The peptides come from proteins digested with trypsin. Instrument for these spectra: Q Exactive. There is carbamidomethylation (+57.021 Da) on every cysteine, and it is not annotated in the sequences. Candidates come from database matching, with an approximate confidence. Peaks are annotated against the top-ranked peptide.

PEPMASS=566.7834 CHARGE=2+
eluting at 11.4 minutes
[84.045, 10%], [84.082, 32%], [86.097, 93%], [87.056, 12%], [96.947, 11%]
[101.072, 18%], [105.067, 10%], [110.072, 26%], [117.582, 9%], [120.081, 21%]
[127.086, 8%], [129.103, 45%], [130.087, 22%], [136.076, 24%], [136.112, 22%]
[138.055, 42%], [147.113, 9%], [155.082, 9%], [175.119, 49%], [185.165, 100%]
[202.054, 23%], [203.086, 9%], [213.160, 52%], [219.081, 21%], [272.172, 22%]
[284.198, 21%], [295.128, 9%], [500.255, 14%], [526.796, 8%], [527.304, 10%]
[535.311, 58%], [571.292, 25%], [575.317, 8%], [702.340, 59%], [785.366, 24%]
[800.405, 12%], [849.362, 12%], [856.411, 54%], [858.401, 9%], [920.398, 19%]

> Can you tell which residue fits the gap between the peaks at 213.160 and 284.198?
The spacing of 71.038 matches alanine (A), whose residue mass is 71.037.

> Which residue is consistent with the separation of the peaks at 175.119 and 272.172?
The observed gap, 97.053, agrees with the residue mass of proline (P), 97.053.

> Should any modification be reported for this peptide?
Yes: oxidation on M4.

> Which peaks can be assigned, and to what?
{"175.119": "y1", "272.172": "y2", "500.255": "y4", "571.292": "y5", "702.340": "y6", "849.362": "y7", "920.398": "y8", "213.160": "b2", "284.198": "b3", "856.411": "y8-CH4SO", "185.165": "a2", "203.086": "int. MA", "219.081": "int. AM[Oxidation]", "86.097": "immonium L/I", "87.056": "immonium N"}

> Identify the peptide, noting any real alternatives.
VLAM[Oxidation]MANNPR (prob. 98%)

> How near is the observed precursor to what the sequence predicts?
Theory gives m/z 566.7837; the error is then -0.6 ppm.

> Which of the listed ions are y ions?
y1, y2, y4, y5, y6, y7 and y8.